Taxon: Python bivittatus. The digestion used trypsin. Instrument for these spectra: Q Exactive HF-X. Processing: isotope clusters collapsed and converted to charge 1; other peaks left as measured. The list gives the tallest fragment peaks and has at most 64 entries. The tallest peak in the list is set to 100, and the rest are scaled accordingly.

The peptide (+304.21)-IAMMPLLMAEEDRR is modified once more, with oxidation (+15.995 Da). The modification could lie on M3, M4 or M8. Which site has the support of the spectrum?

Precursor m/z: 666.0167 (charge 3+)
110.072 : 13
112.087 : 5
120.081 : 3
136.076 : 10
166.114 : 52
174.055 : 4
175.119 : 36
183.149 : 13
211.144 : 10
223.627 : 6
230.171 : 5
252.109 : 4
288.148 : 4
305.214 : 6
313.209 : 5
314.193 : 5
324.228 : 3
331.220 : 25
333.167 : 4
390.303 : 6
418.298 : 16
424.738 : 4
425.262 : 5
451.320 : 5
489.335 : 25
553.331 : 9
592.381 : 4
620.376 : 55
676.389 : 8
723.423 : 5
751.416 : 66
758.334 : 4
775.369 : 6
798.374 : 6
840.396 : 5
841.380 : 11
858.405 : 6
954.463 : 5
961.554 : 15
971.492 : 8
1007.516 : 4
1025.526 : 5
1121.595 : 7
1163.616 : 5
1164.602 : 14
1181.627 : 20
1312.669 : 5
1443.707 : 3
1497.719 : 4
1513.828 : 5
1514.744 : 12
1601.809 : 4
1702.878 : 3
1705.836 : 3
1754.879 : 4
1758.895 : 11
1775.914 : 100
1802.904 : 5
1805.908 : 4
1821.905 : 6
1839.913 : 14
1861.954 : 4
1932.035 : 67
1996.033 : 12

The modification is assigned to M8: (+304.21)-IAMMPLLM(+15.99)AEEDRR. b4 at 751.416 and b6 at 961.554: consistent with M8, not with M4. Ion(s) b3 at 620.376, b4 at 751.416 and b6 at 961.554: match for M8, no match for M3.

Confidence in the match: high, 99%
Assigned peaks:
m/z 751.416: b4
m/z 620.376: b3
m/z 166.114: y2++
m/z 175.119: y1
m/z 489.335: b2
m/z 331.220: y2
m/z 1181.627: y10-CH4SO
m/z 418.298: b1
m/z 961.554: b6
m/z 183.149: PL-CO internal
m/z 1514.744: y13-CH4SO
m/z 1996.033: precursor
m/z 211.144: PL internal
m/z 971.492: y8-CH4SO
m/z 390.303: a1
m/z 858.405: y7-CH4SO
m/z 775.369: y6
m/z 305.214: tag ion
m/z 223.627: y3++
m/z 112.087: immonium R-NH3
m/z 314.193: y2-NH3
m/z 313.209: y2-H2O
m/z 1312.669: y11-CH4SO
m/z 723.423: a4
m/z 288.148: y4++
m/z 592.381: a3
m/z 1443.707: y12-CH4SO
m/z 324.228: PLL internal